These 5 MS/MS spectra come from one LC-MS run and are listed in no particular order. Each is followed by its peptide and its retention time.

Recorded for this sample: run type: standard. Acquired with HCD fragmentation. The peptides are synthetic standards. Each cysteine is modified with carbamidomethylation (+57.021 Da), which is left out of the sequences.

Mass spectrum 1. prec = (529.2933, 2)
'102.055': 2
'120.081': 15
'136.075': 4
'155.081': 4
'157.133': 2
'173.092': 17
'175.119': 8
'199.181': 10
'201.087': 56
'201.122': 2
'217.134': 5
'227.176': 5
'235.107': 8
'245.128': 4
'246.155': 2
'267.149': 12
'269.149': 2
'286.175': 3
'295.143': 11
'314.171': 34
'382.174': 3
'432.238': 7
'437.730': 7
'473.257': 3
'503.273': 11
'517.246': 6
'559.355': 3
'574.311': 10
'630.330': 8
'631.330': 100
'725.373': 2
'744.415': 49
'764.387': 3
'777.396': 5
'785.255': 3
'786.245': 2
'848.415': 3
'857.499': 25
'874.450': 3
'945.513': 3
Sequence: AELLGAAWAR (0.99)
Peaks accounted for:
'102.055': 2 (immonium E)
'120.081': 15 (n/a)
'136.075': 4 (n/a)
'155.081': 4 (n/a)
'157.133': 2 (n/a)
'173.092': 17 (a2)
'175.119': 8 (y1)
'199.181': 10 (int(LL-CO))
'201.087': 56 (b2)
'201.122': 2 (n/a)
'217.134': 5 (n/a)
'227.176': 5 (int(LL))
'235.107': 8 (n/a)
'245.128': 4 (n/a)
'246.155': 2 (y2)
'267.149': 12 (n/a)
'269.149': 2 (n/a)
'286.175': 3 (a3)
'295.143': 11 (n/a)
'314.171': 34 (b3)
'382.174': 3 (n/a)
'432.238': 7 (y3)
'437.730': 7 (n/a)
'473.257': 3 (n/a)
'503.273': 11 (y4)
'517.246': 6 (n/a)
'559.355': 3 (n/a)
'574.311': 10 (y5)
'630.330': 8 (n/a)
'631.330': 100 (y6)
'725.373': 2 (n/a)
'744.415': 49 (y7)
'764.387': 3 (n/a)
'777.396': 5 (n/a)
'785.255': 3 (n/a)
'786.245': 2 (n/a)
'848.415': 3 (n/a)
'857.499': 25 (y8)
'874.450': 3 (n/a)
'945.513': 3 (n/a)
Retention time: 40.6 min

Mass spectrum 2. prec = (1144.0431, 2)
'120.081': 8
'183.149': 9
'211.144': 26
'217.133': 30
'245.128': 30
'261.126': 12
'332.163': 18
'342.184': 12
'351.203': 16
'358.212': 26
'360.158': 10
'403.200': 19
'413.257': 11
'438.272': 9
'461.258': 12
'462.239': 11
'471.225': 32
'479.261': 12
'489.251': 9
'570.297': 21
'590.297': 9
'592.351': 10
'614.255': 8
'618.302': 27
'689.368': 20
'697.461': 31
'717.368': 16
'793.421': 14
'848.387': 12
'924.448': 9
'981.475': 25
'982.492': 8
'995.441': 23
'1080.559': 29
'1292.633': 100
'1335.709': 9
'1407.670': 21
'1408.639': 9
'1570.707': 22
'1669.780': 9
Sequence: FPLMEVYDPDVGMNSLQGFK (0.99)
Peaks accounted for:
'120.081': 8 (immonium F)
'183.149': 9 (int(PL-CO))
'211.144': 26 (int(PL))
'217.133': 30 (a2)
'245.128': 30 (b2)
'261.126': 12 (n/a)
'332.163': 18 (n/a)
'342.184': 12 (int(PLM))
'351.203': 16 (y3)
'358.212': 26 (b3)
'360.158': 10 (int(MEV))
'403.200': 19 (n/a)
'413.257': 11 (n/a)
'438.272': 9 (n/a)
'461.258': 12 (a4)
'462.239': 11 (y4-NH3)
'471.225': 32 (int(PLME))
'479.261': 12 (y4)
'489.251': 9 (b4)
'570.297': 21 (int(PLMEV))
'590.297': 9 (a5)
'592.351': 10 (y5)
'614.255': 8 (n/a)
'618.302': 27 (b5)
'689.368': 20 (a6)
'697.461': 31 (n/a)
'717.368': 16 (b6)
'793.421': 14 (y7)
'848.387': 12 (n/a)
'924.448': 9 (y8)
'981.475': 25 (y9)
'982.492': 8 (n/a)
'995.441': 23 (b8)
'1080.559': 29 (y10)
'1292.633': 100 (y12)
'1335.709': 9 (n/a)
'1407.670': 21 (y13)
'1408.639': 9 (n/a)
'1570.707': 22 (y14)
'1669.780': 9 (y15)
Retention time: 55.2 min

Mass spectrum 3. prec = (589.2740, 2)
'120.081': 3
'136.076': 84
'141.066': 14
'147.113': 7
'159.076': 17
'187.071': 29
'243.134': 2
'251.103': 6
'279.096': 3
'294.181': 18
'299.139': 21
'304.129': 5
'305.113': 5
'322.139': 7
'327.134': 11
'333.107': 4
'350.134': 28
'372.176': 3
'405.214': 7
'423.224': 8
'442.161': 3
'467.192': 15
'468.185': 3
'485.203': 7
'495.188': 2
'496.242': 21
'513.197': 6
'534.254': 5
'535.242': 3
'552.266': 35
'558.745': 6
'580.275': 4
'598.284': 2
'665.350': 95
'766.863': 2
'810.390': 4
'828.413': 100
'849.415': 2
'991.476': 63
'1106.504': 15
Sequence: ADYYLEEFK (0.99)
Peaks accounted for:
'120.081': 3 (immonium F)
'136.076': 84 (immonium Y)
'141.066': 14 (n/a)
'147.113': 7 (y1)
'159.076': 17 (a2)
'187.071': 29 (b2)
'243.134': 2 (int(LE))
'251.103': 6 (int(DY-CO))
'279.096': 3 (int(DY))
'294.181': 18 (y2)
'299.139': 21 (int(YY-CO))
'304.129': 5 (n/a)
'305.113': 5 (n/a)
'322.139': 7 (a3)
'327.134': 11 (int(YY))
'333.107': 4 (n/a)
'350.134': 28 (b3)
'372.176': 3 (int(LEE))
'405.214': 7 (y3-H2O)
'423.224': 8 (y3)
'442.161': 3 (int(DYY))
'467.192': 15 (n/a)
'468.185': 3 (n/a)
'485.203': 7 (a4)
'495.188': 2 (b4-H2O)
'496.242': 21 (y7 2+)
'513.197': 6 (b4)
'534.254': 5 (y4-H2O)
'535.242': 3 (y4-NH3)
'552.266': 35 (y4)
'558.745': 6 (n/a)
'580.275': 4 (n/a)
'598.284': 2 (n/a)
'665.350': 95 (y5)
'766.863': 2 (n/a)
'810.390': 4 (n/a)
'828.413': 100 (y6)
'849.415': 2 (n/a)
'991.476': 63 (y7)
'1106.504': 15 (y8)
Retention time: 39.2 min

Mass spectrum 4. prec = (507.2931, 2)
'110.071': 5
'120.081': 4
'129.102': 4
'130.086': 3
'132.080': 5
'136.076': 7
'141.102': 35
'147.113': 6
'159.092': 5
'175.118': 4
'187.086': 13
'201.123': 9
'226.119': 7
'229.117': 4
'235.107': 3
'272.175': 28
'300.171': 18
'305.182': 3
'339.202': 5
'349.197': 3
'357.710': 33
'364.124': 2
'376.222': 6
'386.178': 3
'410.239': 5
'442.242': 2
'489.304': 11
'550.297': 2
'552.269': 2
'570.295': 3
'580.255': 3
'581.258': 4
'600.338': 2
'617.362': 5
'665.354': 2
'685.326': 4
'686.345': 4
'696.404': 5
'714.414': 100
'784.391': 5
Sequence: LWPQLAGTK (0.99)
Peaks accounted for:
'110.071': 5 (n/a)
'120.081': 4 (n/a)
'129.102': 4 (y1-H2O)
'130.086': 3 (y1-NH3)
'132.080': 5 (n/a)
'136.076': 7 (n/a)
'141.102': 35 (n/a)
'147.113': 6 (y1)
'159.092': 5 (immonium W)
'175.118': 4 (n/a)
'187.086': 13 (n/a)
'201.123': 9 (n/a)
'226.119': 7 (int(PQ))
'229.117': 4 (n/a)
'235.107': 3 (n/a)
'272.175': 28 (a2)
'300.171': 18 (b2)
'305.182': 3 (y3)
'339.202': 5 (int(PQL))
'349.197': 3 (y7-NH3 2+)
'357.710': 33 (y7 2+)
'364.124': 2 (n/a)
'376.222': 6 (y4)
'386.178': 3 (n/a)
'410.239': 5 (int(PQLA))
'442.242': 2 (y8-NH3 2+)
'489.304': 11 (y5)
'550.297': 2 (n/a)
'552.269': 2 (n/a)
'570.295': 3 (n/a)
'580.255': 3 (n/a)
'581.258': 4 (n/a)
'600.338': 2 (y6-NH3)
'617.362': 5 (y6)
'665.354': 2 (n/a)
'685.326': 4 (n/a)
'686.345': 4 (n/a)
'696.404': 5 (y7-H2O)
'714.414': 100 (y7)
'784.391': 5 (n/a)
Retention time: 38.4 min

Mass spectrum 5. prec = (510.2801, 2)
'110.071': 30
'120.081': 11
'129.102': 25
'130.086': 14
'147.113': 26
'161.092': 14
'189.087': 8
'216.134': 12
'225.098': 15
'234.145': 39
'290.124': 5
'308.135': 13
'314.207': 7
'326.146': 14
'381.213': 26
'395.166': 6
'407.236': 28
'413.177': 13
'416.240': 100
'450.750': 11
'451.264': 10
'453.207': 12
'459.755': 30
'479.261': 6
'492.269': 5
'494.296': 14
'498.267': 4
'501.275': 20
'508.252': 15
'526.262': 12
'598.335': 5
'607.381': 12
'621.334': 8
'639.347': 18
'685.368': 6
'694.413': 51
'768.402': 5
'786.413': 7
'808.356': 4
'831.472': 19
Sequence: TSHSILFSK (0.99)
Peaks accounted for:
'110.071': 30 (immonium H)
'120.081': 11 (immonium F)
'129.102': 25 (y1-H2O)
'130.086': 14 (y1-NH3)
'147.113': 26 (y1)
'161.092': 14 (a2)
'189.087': 8 (b2)
'216.134': 12 (y2-H2O)
'225.098': 15 (int(SH))
'234.145': 39 (y2)
'290.124': 5 (n/a)
'308.135': 13 (b3-H2O)
'314.207': 7 (int(SIL))
'326.146': 14 (b3)
'381.213': 26 (y3)
'395.166': 6 (b4-H2O)
'407.236': 28 (y7-H2O 2+)
'413.177': 13 (b4)
'416.240': 100 (y7 2+)
'450.750': 11 (y8-H2O 2+)
'451.264': 10 (int(HSIL))
'453.207': 12 (n/a)
'459.755': 30 (y8 2+)
'479.261': 6 (n/a)
'492.269': 5 (n/a)
'494.296': 14 (y4)
'498.267': 4 (a5)
'501.275': 20 (prec-H2O 2+)
'508.252': 15 (b5-H2O)
'526.262': 12 (b5)
'598.335': 5 (n/a)
'607.381': 12 (y5)
'621.334': 8 (b6-H2O)
'639.347': 18 (b6)
'685.368': 6 (n/a)
'694.413': 51 (y6)
'768.402': 5 (b7-H2O)
'786.413': 7 (b7)
'808.356': 4 (n/a)
'831.472': 19 (y7)
Retention time: 28.8 min